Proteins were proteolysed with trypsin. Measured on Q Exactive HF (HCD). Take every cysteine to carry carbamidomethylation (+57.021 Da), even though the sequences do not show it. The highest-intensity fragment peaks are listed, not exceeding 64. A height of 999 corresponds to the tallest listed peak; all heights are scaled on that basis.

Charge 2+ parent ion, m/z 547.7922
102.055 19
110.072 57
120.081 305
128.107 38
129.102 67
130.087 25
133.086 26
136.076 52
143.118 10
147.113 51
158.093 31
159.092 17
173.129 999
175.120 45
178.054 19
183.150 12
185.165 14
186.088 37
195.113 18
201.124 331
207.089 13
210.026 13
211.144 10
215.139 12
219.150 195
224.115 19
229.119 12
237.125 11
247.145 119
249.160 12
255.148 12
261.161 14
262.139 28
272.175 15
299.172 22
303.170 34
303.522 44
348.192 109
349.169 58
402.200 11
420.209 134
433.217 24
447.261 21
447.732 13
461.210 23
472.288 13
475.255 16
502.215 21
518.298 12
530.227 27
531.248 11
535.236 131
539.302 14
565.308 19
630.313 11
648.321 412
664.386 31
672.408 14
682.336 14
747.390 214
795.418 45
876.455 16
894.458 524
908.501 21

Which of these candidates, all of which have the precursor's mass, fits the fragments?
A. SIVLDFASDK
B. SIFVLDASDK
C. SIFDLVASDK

Candidate B. A count of matched b and y ions gives 7 for A, 12 for B and 9 for C.

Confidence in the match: near certain
Peak assignments:
173.13 a2
894.46 y8
648.32 y6
201.12 b2
120.08 imm. F
747.39 y7
219.15 int FV-CO
420.21 y4
535.24 y5
247.15 int FV
348.19 b3
129.10 y1-H2O
349.17 y3
147.11 y1
262.14 y2
130.09 y1-NH3
447.26 b4
876.46 y8-H2O
475.26 int FVLD
261.16 int IF
447.73 y8^2
229.12 int LD
630.31 y6-H2O
402.20 y4-H2O